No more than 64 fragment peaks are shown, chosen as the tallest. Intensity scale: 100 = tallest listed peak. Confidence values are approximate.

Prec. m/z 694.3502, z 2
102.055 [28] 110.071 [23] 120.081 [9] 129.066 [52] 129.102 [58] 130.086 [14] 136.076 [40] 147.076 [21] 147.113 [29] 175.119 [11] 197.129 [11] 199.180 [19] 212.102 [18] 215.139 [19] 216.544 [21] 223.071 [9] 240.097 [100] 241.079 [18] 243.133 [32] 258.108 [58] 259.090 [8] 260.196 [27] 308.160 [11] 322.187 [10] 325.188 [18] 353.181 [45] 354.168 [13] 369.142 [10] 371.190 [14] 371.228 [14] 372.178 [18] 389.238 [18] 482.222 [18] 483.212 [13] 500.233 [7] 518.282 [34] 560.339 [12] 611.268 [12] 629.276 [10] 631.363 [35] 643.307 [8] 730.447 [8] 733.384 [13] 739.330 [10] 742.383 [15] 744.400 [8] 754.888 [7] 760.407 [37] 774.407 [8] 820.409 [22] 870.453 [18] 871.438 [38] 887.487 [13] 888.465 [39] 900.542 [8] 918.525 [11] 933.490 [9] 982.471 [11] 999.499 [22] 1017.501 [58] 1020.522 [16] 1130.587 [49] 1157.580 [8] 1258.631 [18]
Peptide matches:
  EQLEQELEELK: 0.99
Mods: none | Calculated mass: 1386.6878 Da | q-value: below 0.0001 | Protein: Transcription elongation factor GreA (greA, Q8DSP7) | Position in protein: 14-24 | Order not shown by the fragments: E1-Q2
Fragment assignments: a1 102.06, y1-H2O 129.10, y1-NH3 130.09, y1 147.11, internal-LE-CO 215.14, b2-H2O 240.10, b2-NH3 241.08, internal-LE 243.13, b2 258.11, internal-EE 259.09, y2 260.20, b3-H2O 353.18, b3-NH3 354.17, b3 371.19, y3-H2O 371.23, internal-ELE 372.18, y3 389.24, b4-H2O 482.22, b4-NH3 483.21, b4 500.23, y4 518.28, b5-NH3 611.27, y5 631.36, b6-H2O 739.33, y6 760.41, y7-H2O 870.45, y7-NH3 871.44, y7 888.47, y8-H2O 999.50, y8 1017.50, y9 1130.59

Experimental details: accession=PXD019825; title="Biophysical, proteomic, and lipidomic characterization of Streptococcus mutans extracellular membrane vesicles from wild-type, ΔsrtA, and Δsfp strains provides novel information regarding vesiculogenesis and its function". The sample originates from Streptococcus mutans serotype C. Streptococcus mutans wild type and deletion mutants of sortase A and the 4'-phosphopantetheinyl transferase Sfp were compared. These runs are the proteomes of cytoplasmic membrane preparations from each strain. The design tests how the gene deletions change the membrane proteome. Conditions of this sample: material: cytoplasmic membrane; medium: Terleckyj defined medium; genotype: srtA deletion. Protease: trypsin. The instrument was Q Exactive HF.